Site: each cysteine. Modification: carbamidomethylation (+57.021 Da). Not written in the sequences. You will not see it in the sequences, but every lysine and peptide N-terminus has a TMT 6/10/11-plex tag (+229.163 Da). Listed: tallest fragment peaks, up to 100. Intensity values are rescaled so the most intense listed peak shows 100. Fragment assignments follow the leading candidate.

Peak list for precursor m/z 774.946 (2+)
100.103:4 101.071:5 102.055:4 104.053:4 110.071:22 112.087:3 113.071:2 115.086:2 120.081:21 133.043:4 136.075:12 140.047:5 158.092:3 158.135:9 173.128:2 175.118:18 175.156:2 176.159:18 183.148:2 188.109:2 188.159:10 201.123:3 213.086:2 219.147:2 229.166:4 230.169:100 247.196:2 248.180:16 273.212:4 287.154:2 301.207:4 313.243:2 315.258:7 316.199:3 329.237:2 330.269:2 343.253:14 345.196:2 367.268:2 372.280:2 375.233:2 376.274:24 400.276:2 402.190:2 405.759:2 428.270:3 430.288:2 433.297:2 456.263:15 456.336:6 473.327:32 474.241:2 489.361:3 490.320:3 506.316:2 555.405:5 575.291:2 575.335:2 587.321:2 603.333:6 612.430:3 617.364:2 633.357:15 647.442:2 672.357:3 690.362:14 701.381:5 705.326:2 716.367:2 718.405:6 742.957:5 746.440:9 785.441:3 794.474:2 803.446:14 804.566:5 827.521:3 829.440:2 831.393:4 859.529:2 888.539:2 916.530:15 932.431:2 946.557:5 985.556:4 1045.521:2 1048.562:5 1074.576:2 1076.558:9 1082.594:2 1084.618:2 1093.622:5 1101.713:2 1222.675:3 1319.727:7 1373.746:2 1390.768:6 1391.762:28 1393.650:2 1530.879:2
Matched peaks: 376.274 y_1+; 473.327 y_2+; 633.357 y_3+; 746.440 y_4+; 859.529 y_5+; 946.557 y_6+; 1093.622 y_7+; 1222.675 y_8+; 456.263 b_2+; 603.333 b_3+; 690.362 b_4+; 803.446 b_5+; 916.530 b_6+; 1076.558 b_7+; 672.357 b_4-H2O+; 785.441 b_5-H2O+; 428.270 a_2+; 575.335 a_3+; 888.539 a_6+; 1048.562 a_7+; 102.055 imm(E); 120.081 imm(F); 133.043 imm(C(cam)); 230.169 whole tag
Hits: {"PEFSIICPK": 0.99}
PTMs: only the fixed ones; Monoisotopic mass: 1547.8787 Da; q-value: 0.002; Species: Nematostella vectensis; Observed mass: 1547.877 Da; Specificity: one end was not made by the enzyme; Order not shown by the fragments: none

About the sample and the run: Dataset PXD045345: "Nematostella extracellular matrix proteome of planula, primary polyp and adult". Species sampled: Nematostella vectensis. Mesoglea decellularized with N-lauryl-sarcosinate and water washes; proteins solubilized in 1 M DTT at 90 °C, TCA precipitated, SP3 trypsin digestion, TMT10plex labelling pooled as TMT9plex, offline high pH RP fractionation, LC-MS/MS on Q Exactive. Experimental condition: material: decellularized mesoglea (extracellular matrix). Enzyme: trypsin. MS used: Q Exactive.